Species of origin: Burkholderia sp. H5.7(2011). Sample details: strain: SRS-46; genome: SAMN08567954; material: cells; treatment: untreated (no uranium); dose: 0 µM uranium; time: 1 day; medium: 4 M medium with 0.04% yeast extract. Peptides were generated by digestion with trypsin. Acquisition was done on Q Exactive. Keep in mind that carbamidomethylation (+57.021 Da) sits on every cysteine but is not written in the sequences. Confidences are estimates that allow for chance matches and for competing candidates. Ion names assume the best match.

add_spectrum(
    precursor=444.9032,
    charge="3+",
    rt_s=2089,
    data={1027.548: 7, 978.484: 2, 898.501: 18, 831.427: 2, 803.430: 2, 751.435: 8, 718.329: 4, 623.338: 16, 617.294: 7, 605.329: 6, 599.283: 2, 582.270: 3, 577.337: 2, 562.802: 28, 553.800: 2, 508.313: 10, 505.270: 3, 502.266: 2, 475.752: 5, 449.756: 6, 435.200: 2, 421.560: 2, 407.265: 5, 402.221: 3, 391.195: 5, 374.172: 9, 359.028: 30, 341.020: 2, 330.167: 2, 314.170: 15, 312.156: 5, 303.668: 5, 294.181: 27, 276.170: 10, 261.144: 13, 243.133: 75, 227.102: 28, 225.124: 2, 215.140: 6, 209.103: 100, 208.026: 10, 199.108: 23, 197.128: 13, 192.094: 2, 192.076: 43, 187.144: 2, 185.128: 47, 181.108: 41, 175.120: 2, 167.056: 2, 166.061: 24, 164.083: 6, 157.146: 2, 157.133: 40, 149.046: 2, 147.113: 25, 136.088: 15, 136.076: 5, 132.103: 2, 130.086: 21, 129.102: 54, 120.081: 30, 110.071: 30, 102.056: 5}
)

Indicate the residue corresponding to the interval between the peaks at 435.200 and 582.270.
Gap of 147.070 observed, consistent with residue mass 147.068 for phenylalanine (F).

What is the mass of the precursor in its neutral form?
Mass (neutral) 1331.688 Da, computed as (m/z − 1.00728) × 3.

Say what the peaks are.
147.113: y1 +K | 294.181: y2 +F | 407.265: y3 +I | 508.313: y4 +T | 623.338: y5 +D | 751.435: y6 +K | 898.501: y7 +F | 449.756: y7 2+ | 1027.548: y8 +E | 562.802: y9 2+ +P | 209.103: b2 +AH | 435.200: b4 +PE | 582.270: b5 +F | 129.102: y1-H2O | 130.086: y1-NH3 | 276.170: y2-H2O | 605.329: y5-H2O | 505.270: y8-H2O 2+ | 553.800: y9-H2O 2+ | 181.108: a2 | 187.144: internal-TI-CO | 197.128: internal-TI-H2O | 199.108: internal-PE-CO | 215.140: internal-TI | 227.102: internal-PE | 312.156: internal-DTI-H2O | 330.167: internal-DTI | 374.172: internal-PEF | 391.195: internal-FKD | 502.266: internal-PEFK | 617.294: internal-PEFKD | 102.056: E immonium | 110.071: H immonium | 120.081: F immonium

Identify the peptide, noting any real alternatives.
AHPEFKDTIFK - near certain, 99%

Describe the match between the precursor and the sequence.
The calculated m/z equals 444.9031; accordingly, the error equals +0.3 ppm.